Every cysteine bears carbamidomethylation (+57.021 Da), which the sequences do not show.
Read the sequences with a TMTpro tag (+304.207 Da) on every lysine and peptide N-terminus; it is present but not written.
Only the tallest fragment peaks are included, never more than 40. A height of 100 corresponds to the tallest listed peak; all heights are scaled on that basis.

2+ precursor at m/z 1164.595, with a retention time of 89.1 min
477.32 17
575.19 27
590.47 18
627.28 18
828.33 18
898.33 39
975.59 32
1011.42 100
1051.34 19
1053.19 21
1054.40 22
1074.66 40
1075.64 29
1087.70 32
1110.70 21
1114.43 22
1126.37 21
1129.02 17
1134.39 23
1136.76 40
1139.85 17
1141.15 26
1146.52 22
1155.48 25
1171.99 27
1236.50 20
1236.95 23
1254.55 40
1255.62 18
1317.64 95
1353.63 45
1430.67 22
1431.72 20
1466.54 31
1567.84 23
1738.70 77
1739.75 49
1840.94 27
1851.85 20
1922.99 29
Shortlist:
1. TAIGNTLVQDICYSPDTR (0.99)
Theoretical neutral mass: 2327.1752 Da | Explained intensity: 67% | Cleavages seen: 12 of 17 | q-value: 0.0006 | Neutral mass: 2327.175 Da
Interpreted peaks:
477.32 17 b2
575.19 27 y5
590.47 18 b3
627.28 18 n/a
828.33 18 n/a
898.33 39 y7
975.59 32 b7
1011.42 100 y8
1051.34 19 n/a
1053.19 21 n/a
1054.40 22 n/a
1074.66 40 b8
1075.64 29 b8 iso1
1087.70 32 n/a
1110.70 21 n/a
1114.43 22 n/a
1126.37 21 y9
1129.02 17 n/a
1134.39 23 n/a
1136.76 40 n/a
1139.85 17 n/a
1141.15 26 n/a
1146.52 22 n/a
1155.48 25 precursor-H2O++
1171.99 27 n/a
1236.50 20 y10-H2O
1236.95 23 n/a
1254.55 40 y10
1255.62 18 y10 iso1
1317.64 95 b10
1353.63 45 y11
1430.67 22 n/a
1431.72 20 n/a
1466.54 31 y12
1567.84 23 y13
1738.70 77 y15
1739.75 49 y15 iso1
1840.94 27 b14
1851.85 20 y16
1922.99 29 y17

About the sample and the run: Organism of origin: Macaca mulatta. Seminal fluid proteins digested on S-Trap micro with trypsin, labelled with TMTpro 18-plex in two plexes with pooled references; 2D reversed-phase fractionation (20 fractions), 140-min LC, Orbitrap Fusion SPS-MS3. Experimental condition: run type: fraction series; material: seminal fluid; mixed conditions: pre-THC, moderate THC, heavy THC and post-discontinuation samples plus pooled reference. Protease for the digest: trypsin. Instrument of acquisition: Orbitrap Fusion. Fragments were measured at unit resolution, so match them within 0.5 m/z.